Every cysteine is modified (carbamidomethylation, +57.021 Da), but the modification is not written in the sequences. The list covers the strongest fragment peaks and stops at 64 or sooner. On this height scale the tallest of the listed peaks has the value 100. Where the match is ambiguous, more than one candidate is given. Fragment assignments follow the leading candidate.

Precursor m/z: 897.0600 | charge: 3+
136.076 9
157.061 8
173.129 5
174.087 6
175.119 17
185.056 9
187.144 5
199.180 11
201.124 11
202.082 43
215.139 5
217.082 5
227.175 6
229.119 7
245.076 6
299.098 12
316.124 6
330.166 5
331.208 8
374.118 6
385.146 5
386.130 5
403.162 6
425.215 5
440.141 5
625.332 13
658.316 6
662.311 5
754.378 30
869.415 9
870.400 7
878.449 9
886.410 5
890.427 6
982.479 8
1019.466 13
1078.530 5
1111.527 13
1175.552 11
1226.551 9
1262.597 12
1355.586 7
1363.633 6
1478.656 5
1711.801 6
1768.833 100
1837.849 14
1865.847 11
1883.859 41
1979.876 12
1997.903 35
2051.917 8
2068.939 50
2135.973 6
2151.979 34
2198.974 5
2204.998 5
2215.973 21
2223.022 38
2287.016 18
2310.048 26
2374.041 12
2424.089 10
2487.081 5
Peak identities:
| m/z | ion |
|---|---|
| 175.119 | y1 +R |
| 425.215 | y3 +YS |
| 625.332 | y5 +SL |
| 754.378 | y6 +E |
| 982.479 | y8 +ID |
| 1111.527 | y9 +E |
| 1226.551 | y10 +D |
| 1355.586 | y11 +E |
| 1711.801 | y14 +TRV |
| 1768.833 | y15 +G |
| 1883.859 | y16 +N(deam) |
| 1997.903 | y17 +N |
| 2068.939 | y18 +A |
| 2215.973 | y19 +M(ox) |
| 2287.016 | y20 +A |
| 2374.041 | y21 +S |
| 202.082 | b2 +SN |
| 316.124 | b3 +N |
| 1865.847 | y16-H2O |
| 1979.876 | y17-H2O |
| 2051.917 | y18-NH3 |
| 2151.979 | y19-CH4SO |
| 2223.022 | y20-CH4SO |
| 2310.048 | y21-CH4SO |
| 2424.089 | y22-CH4SO |
| 185.056 | b2-NH3 |
| 299.098 | b3-NH3 |
| 385.146 | b4-H2O |
| 386.130 | b4-NH3 |
| 174.087 | a2 |
| 173.129 | SL-CO internal |
| 201.124 | SL internal |
| 217.082 | ES internal |
| 229.119 | VE internal |
| 245.076 | ED internal |
| 330.166 | ESL internal |
| 374.118 | EDE internal |
| 136.076 | Imm-Y |
Sequence: SNNSAM(ox)ANN(deam)GTRVEDEIDESLYSR, probability 75%; or SNNSAM(ox)AN(deam)NGTRVEDEIDESLYSR, probability 20%

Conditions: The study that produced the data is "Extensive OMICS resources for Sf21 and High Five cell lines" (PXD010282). Species listed for the study: Spodoptera frugiperda and Trichoplusia ni. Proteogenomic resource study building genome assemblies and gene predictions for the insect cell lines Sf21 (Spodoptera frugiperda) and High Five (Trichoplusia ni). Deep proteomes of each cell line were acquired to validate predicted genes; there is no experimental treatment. The sample: strain: Sf21; material: cells; extract: tryptic peptides, high pH reversed-phase prefractionated; method: MaxQuant Andromeda peak list, HCD FTMS. Protein cleavage by trypsin. Where isotope peaks gave a fragment's charge, it was converted to its singly charged m/z.